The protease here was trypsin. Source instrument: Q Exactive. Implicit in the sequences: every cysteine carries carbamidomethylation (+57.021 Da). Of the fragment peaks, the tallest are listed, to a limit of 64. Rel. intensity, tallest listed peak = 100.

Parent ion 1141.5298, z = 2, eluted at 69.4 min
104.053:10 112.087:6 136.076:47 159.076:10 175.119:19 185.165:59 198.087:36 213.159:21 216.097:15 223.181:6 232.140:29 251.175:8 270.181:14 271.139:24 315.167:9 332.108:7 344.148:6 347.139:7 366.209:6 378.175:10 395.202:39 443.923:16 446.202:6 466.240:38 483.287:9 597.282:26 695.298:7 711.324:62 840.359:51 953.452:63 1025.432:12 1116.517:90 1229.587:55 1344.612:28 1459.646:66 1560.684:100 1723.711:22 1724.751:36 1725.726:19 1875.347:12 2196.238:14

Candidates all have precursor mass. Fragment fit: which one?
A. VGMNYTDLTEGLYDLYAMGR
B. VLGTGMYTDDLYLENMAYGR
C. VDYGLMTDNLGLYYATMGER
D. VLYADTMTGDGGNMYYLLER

B fits best. Ion matches (b and y): 3 for A, 15 for B, 1 for C and 2 for D.

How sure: almost certain
What each peak is: 175.119 is y1, 232.140 is y2, 395.202 is y3, 466.240 is y4, 597.282 is y5, 711.324 is y6, 840.359 is y7, 953.452 is y8, 1116.517 is y9, 1229.587 is y10, 1344.612 is y11, 1459.646 is y12, 1560.684 is y13, 213.159 is b2, 270.181 is b3, 378.175 is y3-NH3, 185.165 is a2, 159.076 is internal GT, 198.087 is internal GTG-H2O, 216.097 is internal GTG, 332.108 is internal TDD, 347.139 is internal GTGM, 104.053 is immonium M, 112.087 is immonium R-NH3, 136.076 is immonium Y